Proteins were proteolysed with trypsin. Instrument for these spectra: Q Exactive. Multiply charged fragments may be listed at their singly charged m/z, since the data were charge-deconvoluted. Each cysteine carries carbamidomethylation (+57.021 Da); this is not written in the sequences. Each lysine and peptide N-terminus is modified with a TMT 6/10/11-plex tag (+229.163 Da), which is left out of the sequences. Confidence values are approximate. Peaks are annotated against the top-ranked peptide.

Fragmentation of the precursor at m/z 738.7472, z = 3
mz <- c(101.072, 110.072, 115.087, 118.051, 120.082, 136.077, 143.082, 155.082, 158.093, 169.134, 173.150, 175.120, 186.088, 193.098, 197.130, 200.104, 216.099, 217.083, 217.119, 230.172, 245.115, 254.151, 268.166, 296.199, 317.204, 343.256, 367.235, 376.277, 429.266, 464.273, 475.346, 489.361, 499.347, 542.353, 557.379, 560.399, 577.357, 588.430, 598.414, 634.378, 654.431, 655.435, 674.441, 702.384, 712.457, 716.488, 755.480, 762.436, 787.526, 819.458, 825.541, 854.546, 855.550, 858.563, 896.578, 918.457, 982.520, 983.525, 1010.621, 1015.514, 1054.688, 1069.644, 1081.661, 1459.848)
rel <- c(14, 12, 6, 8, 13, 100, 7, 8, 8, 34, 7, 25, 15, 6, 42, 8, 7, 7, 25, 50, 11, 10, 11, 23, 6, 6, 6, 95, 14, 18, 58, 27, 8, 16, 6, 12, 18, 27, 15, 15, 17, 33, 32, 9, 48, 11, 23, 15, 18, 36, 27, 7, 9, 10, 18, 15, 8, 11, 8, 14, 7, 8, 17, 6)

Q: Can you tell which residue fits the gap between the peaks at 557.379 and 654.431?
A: The gap comes to 97.052. The residue that fits is proline (P), residue mass 97.053.

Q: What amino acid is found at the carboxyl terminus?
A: It is arginine (R).

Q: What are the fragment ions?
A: Imm-Q = 101.072, Imm-F = 120.082, Imm-Y = 136.077, y1-NH3+ = 158.093, y1+ = 175.120, tag ion = 230.172, int PGV = 254.151, b1+ = 317.204, int PGVI = 367.235, b2+ = 464.273, y5+ = 557.379, b3+ = 577.357, b4+ = 634.378, y6+ = 654.431, y7+ = 755.480, b5+ = 762.436, b6+ = 819.458, y8+ = 854.546, b7+ = 982.520, y10+ = 1069.644

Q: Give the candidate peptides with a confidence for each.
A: SFIGQGYYNTVTPGVILR
Assignment confidence: 90%

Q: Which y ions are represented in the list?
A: y1, y5, y6, y7, y8 and y10.